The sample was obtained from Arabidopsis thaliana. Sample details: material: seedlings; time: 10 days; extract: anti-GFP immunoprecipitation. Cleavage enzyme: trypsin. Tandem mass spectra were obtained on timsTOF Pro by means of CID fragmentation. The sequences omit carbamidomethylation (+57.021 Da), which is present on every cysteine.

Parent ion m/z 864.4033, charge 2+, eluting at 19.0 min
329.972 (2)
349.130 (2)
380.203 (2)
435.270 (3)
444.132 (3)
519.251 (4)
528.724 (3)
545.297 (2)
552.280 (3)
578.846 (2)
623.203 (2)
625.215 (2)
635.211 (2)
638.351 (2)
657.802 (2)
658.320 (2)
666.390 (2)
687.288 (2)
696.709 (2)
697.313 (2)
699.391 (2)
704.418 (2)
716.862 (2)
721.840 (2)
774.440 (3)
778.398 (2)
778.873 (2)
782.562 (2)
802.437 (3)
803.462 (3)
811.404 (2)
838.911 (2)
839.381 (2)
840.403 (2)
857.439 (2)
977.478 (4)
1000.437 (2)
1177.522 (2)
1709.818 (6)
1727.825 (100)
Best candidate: TAIEHIHYEDENTR (0.60)
Measured neutral mass: 1726.792 Da
Fragment annotation: 519.251: y4, 552.280: b5, 802.437: b7